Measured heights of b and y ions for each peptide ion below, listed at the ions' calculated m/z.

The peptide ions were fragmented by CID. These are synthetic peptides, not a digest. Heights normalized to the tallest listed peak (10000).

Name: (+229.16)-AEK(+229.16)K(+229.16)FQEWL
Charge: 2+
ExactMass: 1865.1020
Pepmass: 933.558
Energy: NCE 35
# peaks
430.250 [300] [b2] 572.886 [500] [b4(2+)]
646.421 [800] [b5(2+)] 710.450 [2400] [b6(2+)]
718.937 [900] [y7(2+)] 774.971 [10000] [b7(2+)]
783.458 [500] [y8(2+)] 787.508 [400] [b3]
868.011 [4399] [b8(2+)] 1079.609 [400] [y6]
1144.766 [200] [b4] 1291.834 [200] [b5]
1436.867 [300] [y7] 1565.909 [300] [y8]

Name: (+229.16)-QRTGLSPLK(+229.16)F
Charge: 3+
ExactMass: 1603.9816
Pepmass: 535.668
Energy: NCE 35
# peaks
257.669 [1111] [b2(2+)] 336.703 [3333] [b4(2+)]
358.229 [740] [b1] 367.244 [4444] [y4(2+)]
393.245 [2222] [b5(2+)] 410.760 [1111] [y5(2+)]
436.761 [8144] [b6(2+)] 467.302 [1111] [y6(2+)]
485.288 [1480] [b7(2+)] 514.330 [2961] [b2]
523.344 [9252] [y2] 541.830 [1480] [b8(2+)]
624.387 [1111] [y9(2+)] 636.428 [3702] [y3]
672.399 [740] [b4] 720.459 [1851] [b9(2+)]
733.481 [10000] [y4] 785.483 [1480] [b5]
820.513 [1851] [y5] 872.515 [1480] [b6]
990.619 [370] [y7] 1082.652 [370] [b8]
1091.666 [740] [y8]

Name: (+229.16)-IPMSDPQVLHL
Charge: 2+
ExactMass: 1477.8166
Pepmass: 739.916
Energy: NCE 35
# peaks
269.161 [1177] [y2] 343.254 [2118] [b1]
382.245 [588] [y3] 440.307 [118] [b2]
454.745 [235] [y8(2+)] 481.313 [353] [y4]
568.792 [588] [y10(2+)] 571.348 [235] [b3]
609.372 [1059] [y5] 658.380 [235] [b4]
674.368 [7529] [b10(2+)] 706.425 [7998] [y6]
773.406 [10000] [b5] 998.518 [823] [b7]
1097.586 [1530] [b8] 1136.577 [2588] [y10]
1210.670 [3765] [b9]